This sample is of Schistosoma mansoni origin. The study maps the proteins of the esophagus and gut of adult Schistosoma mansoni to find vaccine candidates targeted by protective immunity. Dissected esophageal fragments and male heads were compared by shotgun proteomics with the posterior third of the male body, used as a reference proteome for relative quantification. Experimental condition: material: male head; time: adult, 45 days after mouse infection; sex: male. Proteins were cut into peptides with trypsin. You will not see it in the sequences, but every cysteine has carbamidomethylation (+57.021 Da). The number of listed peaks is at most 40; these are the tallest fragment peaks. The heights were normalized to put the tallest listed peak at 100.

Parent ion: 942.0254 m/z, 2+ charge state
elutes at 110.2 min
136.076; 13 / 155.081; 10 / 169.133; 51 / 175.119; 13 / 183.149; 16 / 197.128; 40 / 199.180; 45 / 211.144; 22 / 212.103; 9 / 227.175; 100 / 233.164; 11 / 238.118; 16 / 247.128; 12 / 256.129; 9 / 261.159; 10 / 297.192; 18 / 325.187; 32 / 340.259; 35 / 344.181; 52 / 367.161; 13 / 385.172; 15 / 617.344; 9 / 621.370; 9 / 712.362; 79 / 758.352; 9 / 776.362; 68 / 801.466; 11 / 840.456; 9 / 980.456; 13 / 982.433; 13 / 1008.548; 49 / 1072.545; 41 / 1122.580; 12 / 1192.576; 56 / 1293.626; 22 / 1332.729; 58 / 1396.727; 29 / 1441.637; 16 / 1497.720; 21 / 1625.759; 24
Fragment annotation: 776.362 -> y7 | 1072.545 -> y10 +PAK | 1396.727 -> y13 +PLN | 227.175 -> b2 +LI | 340.259 -> b3 +L | 712.362 -> y7-CH4SO | 758.352 -> y7-H2O | 840.456 -> y8-CH4SO | 1008.548 -> y10-CH4SO | 1332.729 -> y13-CH4SO | 199.180 -> a2 | 297.192 -> int PAK | 325.187 -> int PLN | 621.370 -> int PLNPAK
Matches: {"LILFPLNPAKPQAM(ox)DAK": "90%"}
Chemical formula: C87H143N21O23S | Explained intensity: 53% | Observed mass: 1882.036 Da
Likely co-fragmented peptide: QSATGFTPLYMAAQENR/2 at m/z 942.95, with 175.119 -> y1 | 982.433 -> y8 | 1192.576 -> y10 | 1293.626 -> y11 | 1497.720 -> y13